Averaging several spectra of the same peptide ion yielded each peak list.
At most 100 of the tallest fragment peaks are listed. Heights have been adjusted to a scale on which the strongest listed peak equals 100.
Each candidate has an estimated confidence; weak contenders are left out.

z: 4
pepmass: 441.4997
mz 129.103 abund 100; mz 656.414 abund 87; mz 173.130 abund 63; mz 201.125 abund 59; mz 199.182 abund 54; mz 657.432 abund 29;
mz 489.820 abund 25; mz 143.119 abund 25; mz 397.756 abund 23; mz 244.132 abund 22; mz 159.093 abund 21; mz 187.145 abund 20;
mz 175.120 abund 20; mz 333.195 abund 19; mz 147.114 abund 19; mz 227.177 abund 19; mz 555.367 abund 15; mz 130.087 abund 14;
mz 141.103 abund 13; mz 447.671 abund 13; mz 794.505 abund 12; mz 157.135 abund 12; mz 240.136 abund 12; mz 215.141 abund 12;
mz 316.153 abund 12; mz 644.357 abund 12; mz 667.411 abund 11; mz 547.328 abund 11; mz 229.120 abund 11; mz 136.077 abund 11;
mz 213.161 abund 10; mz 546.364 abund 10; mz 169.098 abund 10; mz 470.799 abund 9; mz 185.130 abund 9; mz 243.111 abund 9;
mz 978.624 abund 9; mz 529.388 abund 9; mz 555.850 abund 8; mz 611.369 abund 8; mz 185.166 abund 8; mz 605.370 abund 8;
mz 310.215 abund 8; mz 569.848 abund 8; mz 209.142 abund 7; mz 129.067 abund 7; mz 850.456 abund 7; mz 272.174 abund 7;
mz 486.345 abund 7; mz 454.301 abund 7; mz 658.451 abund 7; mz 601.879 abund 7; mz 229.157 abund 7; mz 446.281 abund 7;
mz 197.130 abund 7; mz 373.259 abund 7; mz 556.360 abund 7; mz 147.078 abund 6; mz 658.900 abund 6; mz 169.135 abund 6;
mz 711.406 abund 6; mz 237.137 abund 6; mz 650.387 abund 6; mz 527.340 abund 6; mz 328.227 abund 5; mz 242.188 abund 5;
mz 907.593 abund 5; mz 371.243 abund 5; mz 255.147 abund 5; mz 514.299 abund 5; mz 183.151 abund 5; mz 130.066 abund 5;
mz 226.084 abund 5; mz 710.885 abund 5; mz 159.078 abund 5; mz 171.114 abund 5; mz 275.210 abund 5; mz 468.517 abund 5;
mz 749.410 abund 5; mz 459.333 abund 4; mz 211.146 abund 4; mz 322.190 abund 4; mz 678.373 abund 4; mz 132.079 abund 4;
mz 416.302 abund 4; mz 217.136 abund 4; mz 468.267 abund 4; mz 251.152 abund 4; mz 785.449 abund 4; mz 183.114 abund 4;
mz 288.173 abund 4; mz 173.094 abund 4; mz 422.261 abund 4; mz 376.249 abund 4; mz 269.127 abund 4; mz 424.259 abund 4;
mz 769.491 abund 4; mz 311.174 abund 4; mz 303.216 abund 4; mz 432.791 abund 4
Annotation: y1 +K at 147.114; y2 +W at 333.195; y3 +L at 446.281; y4 +T at 547.328; y5 +M at 678.373; y6 +A at 749.410; y7 +T at 850.456; y12^2+ at 710.885; b2 +LT at 215.141; b7 at 785.449; y1-18 at 129.103; y1-17 at 130.087; b2-18 at 197.130; a2 at 187.145; imm. W at 159.093
Call: LTKEEAIKTAMTLWK [90%]
Modifications: none; Calculated monoisotopic mass: 1761.9699 Da; Share of listed intensity explained: 21%; Bond coverage: 10 of 14; Protein: Pantothenate kinase (coaA, P0A6I3); Protein's organism: Escherichia coli; Stretches of unproven order: L1-T2, E4-I7

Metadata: The biological source of the sample is Escherichia coli. Peptide fragmentation: HCD.